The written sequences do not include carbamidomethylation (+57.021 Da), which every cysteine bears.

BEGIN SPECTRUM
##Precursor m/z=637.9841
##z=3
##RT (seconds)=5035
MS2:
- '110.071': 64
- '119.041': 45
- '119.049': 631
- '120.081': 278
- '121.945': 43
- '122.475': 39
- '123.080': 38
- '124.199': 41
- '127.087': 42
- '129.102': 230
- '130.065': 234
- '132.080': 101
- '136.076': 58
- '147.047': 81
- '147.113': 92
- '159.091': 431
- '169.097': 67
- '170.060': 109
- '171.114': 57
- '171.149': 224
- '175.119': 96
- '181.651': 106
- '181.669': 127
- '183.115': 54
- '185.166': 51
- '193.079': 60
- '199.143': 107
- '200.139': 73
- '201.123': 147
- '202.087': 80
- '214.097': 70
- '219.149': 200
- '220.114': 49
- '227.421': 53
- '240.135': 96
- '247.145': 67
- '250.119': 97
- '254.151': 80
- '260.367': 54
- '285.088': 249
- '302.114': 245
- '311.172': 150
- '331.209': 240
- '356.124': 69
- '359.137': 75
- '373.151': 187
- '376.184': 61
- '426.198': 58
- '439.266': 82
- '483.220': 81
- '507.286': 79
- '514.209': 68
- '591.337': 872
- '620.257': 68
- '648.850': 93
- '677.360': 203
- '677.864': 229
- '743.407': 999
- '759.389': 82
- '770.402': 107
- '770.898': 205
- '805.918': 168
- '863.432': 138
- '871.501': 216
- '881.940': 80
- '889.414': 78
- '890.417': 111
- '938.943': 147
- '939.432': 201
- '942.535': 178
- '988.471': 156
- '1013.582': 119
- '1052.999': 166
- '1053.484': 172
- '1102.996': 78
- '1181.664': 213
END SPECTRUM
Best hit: WDAWGDPAAAKPLSDGVR
Match confidence: high, 99%
Other candidates: none found
Formula: C86H126N24O26 | Calculated monoisotopic mass: 1910.9275 Da | Backbone bonds with an ion: 12 of 17 | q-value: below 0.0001 | From protein: Protein Rv2250A (Rv2250A, L0TBY6) | Position in protein: 13-30 | Measured neutral mass: 1910.930 Da | Residues whose order the peaks leave open: P7-A8, P12-D15, G16-V17
Interpreted peaks:
immonium W 159.091
internal PA 169.097
y1 175.119
internal LS-H2O 183.115
internal AK 200.139
internal LS 201.123
internal PAA 240.135
b2 302.114
internal PAAA 311.172
y3 331.209
internal WGD 359.137
b3 373.151
internal PAAAK 439.266
y10 2+ 507.286
y12 2+ 591.337
y13 2+ 648.850
y14 2+ 677.360
y14 2+ isotope 677.864
y7 743.407
y15 2+ 770.402
y16 2+ 805.918
y17 2+ 863.432
y8 871.501
y9 942.535
y10 1013.582
y12 1181.664

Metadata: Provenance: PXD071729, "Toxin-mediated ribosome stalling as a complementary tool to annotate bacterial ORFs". The specimen is from Mycobacterium tuberculosis H37Rv. Protease used: trypsin. The experiment used Orbitrap Eclipse as its mass spectrometer.